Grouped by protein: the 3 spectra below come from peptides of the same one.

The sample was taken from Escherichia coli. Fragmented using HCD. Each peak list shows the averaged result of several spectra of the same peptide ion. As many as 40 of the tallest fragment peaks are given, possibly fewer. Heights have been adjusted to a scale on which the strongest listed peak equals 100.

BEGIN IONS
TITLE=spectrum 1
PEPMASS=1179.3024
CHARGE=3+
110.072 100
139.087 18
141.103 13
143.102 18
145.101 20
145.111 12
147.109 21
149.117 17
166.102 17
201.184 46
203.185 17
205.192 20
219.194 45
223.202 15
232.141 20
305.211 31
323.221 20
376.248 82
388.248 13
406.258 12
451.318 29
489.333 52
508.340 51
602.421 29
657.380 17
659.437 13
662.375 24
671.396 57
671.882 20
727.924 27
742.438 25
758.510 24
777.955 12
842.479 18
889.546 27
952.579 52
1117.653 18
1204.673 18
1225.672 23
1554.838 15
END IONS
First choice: (+304.21)-AIIGVMVESHLVEGNQSLESGEPLAYGK(+304.21), probability 0.99
Peak annotations: [(110.072, "Imm-H"), (376.248, "b1"), (671.396, "y3"), (489.333, "b2"), (952.579, "y6"), (508.340, "y2"), (305.211, "tag ion"), (451.318, "y1"), (602.421, "b3"), (889.546, "b6"), (727.924, "b11++"), (742.438, "y4"), (662.375, "b10-H2O++"), (758.510, "b5"), (1225.672, "y9"), (1204.673, "b9"), (1117.653, "b8"), (1554.838, "y12"), (659.437, "b4")]

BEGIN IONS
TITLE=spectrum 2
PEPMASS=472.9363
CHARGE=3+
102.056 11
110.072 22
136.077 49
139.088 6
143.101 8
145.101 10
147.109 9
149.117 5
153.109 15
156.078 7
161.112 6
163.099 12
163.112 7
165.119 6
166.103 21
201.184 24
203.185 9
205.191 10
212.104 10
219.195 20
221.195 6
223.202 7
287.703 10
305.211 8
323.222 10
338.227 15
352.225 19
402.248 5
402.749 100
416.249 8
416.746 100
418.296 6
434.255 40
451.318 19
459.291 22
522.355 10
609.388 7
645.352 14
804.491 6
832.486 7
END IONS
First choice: (+304.21)-EPNYSAK(+304.21), probability 0.99
Peak annotations: [(136.077, "Imm-Y"), (434.255, "b1"), (451.318, "y1"), (645.352, "b3"), (102.056, "Imm-E"), (522.355, "y2"), (305.211, "tag ion"), (609.388, "y3")]

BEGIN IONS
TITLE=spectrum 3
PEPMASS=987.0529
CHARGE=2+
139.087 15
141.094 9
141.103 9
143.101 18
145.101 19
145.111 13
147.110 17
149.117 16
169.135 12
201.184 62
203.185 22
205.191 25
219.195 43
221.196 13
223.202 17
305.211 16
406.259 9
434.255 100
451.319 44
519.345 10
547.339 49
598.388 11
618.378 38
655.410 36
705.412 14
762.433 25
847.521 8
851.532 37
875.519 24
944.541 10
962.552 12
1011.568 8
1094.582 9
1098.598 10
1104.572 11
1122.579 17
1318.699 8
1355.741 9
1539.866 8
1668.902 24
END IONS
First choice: (+304.21)-ELASGLSC(+57.02)PVGFK(+304.21), probability 0.99
Peak annotations: [(434.255, "b1"), (547.339, "b2"), (451.319, "y1"), (618.378, "b3"), (851.532, "y5"), (655.410, "y3"), (762.433, "b5"), (875.519, "b6"), (1122.579, "b8"), (305.211, "tag ion"), (705.412, "b4"), (962.552, "b7"), (1104.572, "b8-H2O"), (598.388, "y2"), (519.345, "a2"), (944.541, "b7-H2O"), (1098.598, "y7"), (1094.582, "a8"), (406.259, "a1"), (1355.741, "y10"), (847.521, "a6"), (1318.699, "b10"), (1011.568, "y6"), (1539.866, "y12")]

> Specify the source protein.
Phospho-2-dehydro-3-deoxyheptonate aldolase, Phe-sensitive (aroG, P0AB91).

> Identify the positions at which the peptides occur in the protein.
ELASGLSCPVGFK (174-186), EPNYSAK (238-244), AIIGVMVESHLVEGNQSLESGEPLAYGK (295-322).

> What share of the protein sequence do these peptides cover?
The coverage comes to 48 of 350 residues, or 14%.